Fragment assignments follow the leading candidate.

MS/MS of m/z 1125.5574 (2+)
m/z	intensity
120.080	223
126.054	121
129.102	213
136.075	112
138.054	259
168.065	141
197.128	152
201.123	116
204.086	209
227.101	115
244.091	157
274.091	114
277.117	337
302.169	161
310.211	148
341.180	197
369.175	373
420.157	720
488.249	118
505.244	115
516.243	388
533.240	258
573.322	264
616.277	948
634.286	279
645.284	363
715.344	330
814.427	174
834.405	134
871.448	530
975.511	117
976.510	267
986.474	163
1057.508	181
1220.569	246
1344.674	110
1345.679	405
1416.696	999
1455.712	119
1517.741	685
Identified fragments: y5 (573.322) | y8 (814.427) | y9 (871.448) | y10 (986.474) | y11 (1057.508) | y12 (1220.569) | y14 (1416.696) | y15 (1517.741) | b3 (420.157) | b4 (533.240) | b5 (634.286) | b7 (834.405) | y1-H2O (129.102) | b5-H2O (616.277) | b6-H2O (715.344) | a4 (505.244) | internal PV (197.128) | internal TV (201.123) | internal PE (227.101) | internal ADG (244.091) | internal TVT (302.169) | Y immonium (136.075)
Peptide: C[+39.9949]YLITVTPVYADGPGSPESIK (moderate)
Measured neutral mass: 2249.100 Da

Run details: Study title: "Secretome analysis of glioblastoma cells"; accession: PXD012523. The specimen is from Homo sapiens. Sample conditions: strain: LN308 glioblastoma cell line; material: conditioned medium (secretome); medium: serum-free DMEM; extract: ethanol-precipitated proteins, tryptic digest. Cleavage enzyme: trypsin. Instrument used: Q Exactive.